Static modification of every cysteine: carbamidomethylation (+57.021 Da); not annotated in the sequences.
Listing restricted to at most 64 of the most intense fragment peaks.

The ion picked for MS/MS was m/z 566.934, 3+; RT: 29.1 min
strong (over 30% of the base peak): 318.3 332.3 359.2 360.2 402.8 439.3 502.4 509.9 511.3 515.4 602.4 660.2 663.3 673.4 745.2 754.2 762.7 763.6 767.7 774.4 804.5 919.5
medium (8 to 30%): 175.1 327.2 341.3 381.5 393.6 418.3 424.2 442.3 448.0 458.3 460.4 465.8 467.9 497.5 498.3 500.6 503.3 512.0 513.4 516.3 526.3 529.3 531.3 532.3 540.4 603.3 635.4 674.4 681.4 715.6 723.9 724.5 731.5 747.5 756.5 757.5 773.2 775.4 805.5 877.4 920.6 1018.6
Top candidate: [Formyl]-HSQYHVDGSLEKDR
Confidence: leaning, 80%
Also possible: HS[Formyl]QYHVDGSLEKDR (doubtful, 5%)
The fragments leave the site open.
Protein: Serine/threonine-protein phosphatase PGAM5, mitochondrial (Pgam5, Q8BX10)
Location: 104-117
Precursor neutral mass: 1697.780 Da
Interpreted peaks, assuming the first: 175.1 = y1 | 418.3 = y3 | 747.5 = y6 | 804.5 = y7 | 402.8 = y7++ | 919.5 = y8 | 460.4 = y8++ | 1018.6 = y9 | 509.9 = y9++ | 723.9 = y12++ | 767.7 = y13++ | 681.4 = b5 | 341.3 = b5++ | 318.3 = b8+++ | 762.7 = b13++ | 529.3 = y4-H2O | 526.3 = b4-H2O | 663.3 = b5-H2O | 877.4 = b7-H2O | 467.9 = b8-H2O++ | 660.2 = y5 or y11++ | 805.5 = y7 M+1 | 920.6 = y8 M+1

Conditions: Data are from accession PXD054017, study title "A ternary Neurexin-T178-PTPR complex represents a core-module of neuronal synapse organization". Species listed for the study: Mus musculus and Rattus norvegicus. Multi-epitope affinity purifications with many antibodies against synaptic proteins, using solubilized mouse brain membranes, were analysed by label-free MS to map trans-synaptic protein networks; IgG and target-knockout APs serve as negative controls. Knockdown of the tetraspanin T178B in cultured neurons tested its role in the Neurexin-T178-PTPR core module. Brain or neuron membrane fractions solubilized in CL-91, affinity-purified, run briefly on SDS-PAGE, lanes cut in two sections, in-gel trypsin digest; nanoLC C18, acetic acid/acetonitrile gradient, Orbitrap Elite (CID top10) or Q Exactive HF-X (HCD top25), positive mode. The sample: material: brain membrane fraction; treatment: affinity purification with anti-NRX1-3; method: Orbitrap Elite, CID top10. Protein cleavage by trypsin. Fragmentation used: CID. Expect fragment mass errors of up to 0.5 m/z.